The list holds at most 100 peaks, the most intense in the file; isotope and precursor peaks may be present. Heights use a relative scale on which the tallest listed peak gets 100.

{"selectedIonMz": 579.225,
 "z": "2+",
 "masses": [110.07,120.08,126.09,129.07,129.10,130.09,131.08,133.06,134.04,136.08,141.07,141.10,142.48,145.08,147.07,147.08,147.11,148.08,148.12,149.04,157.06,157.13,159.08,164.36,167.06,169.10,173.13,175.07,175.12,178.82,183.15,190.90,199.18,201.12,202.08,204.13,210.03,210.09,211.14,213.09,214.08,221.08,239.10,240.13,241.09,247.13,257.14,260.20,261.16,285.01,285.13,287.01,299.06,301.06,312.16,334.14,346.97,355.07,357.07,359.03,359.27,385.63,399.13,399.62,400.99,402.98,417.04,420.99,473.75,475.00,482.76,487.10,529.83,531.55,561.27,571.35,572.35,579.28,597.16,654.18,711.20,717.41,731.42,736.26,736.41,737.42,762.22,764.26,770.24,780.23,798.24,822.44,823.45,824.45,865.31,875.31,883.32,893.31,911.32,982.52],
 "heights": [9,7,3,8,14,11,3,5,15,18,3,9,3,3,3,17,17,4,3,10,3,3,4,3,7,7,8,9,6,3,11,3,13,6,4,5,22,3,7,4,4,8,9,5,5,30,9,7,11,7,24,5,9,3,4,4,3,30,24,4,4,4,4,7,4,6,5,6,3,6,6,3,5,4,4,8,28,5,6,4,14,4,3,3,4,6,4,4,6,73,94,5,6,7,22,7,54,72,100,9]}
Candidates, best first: no reliable match
Measured neutral mass: 1156.435 Da

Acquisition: Sample source (organism): Homo sapiens. Conditions of this sample: strain: HEK293T; material: cell lysate pulldown; extract: neutravidin affinity pulldown. Peptides were produced with trypsin as the protease. Run on Orbitrap Exploris 480. Fragment masses are of low resolution, good to about 0.5 m/z.